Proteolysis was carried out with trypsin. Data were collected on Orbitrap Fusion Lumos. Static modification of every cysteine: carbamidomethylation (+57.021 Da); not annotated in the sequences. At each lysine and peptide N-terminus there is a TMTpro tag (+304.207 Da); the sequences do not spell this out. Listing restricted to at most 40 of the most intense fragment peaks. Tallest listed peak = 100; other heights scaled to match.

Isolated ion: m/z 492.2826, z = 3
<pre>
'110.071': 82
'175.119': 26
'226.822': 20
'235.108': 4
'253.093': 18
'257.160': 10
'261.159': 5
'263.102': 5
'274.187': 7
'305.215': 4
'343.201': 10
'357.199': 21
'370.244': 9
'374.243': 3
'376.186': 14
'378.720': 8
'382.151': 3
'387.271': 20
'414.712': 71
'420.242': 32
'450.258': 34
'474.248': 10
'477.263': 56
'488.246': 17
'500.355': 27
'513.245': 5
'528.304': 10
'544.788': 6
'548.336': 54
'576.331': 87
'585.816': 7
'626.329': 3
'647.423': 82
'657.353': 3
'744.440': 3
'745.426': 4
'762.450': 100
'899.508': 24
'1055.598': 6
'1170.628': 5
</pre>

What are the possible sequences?
N(+0.98)GVHDFILVR
ID confidence: 99%

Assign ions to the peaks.
110.07 is imm(H) | 175.12 is y1 | 235.11 is internal DF-CO | 253.09 is internal HD | 257.16 is y2-NH3 | 261.16 is internal FI | 263.10 is internal DF | 274.19 is y2 | 305.22 is whole tag | 357.20 is b4++ | 370.24 is y3-NH3 | 374.24 is internal FIL | 376.19 is internal DFI | 387.27 is y3 | 414.71 is b5++ | 420.24 is b1 | 450.26 is y7++ | 477.26 is b2 | 488.25 is b6++ | 500.36 is y4 | 513.25 is internal HDFI | 528.30 is y9++ | 544.79 is b7++ | 548.34 is a3 | 576.33 is b3 | 647.42 is y5 | 744.44 is y6-H2O | 745.43 is y6-NH3 | 762.45 is y6 | 899.51 is y7 | 1055.60 is y9

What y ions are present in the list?
y1, y2, y3, y4, y5, y6, y7 and y9.

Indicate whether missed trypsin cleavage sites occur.
Zero missed sites.